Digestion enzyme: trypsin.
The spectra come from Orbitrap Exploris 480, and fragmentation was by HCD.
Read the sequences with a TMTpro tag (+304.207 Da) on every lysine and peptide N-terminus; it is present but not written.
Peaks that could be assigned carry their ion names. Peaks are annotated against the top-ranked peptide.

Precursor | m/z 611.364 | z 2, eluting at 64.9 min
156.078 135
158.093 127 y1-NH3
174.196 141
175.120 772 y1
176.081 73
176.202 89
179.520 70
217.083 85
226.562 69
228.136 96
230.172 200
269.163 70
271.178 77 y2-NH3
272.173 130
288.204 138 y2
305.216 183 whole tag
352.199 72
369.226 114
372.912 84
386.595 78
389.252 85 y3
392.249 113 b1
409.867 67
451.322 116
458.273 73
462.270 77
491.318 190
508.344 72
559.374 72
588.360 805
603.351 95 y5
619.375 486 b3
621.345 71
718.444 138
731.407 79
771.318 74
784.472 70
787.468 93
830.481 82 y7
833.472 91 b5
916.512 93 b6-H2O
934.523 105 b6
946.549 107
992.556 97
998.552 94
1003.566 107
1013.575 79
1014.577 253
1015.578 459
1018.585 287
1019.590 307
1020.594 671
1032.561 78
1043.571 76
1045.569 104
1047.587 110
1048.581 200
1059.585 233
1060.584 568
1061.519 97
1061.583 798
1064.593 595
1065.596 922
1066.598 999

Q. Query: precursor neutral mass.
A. In daltons, 1220.713, from (m/z − 1.00728) × 2.

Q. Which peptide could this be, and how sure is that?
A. SQVDVTLR
Probability: 90%

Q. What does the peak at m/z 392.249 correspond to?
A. Peak m/z 392.249 -> b1: the first residue (S), charge 1+.

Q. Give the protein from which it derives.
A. H-2 class I histocompatibility antigen, K-D alpha chain (H2-K1, P01902), residues 216 to 223 (other genes whose proteins hold it: 1).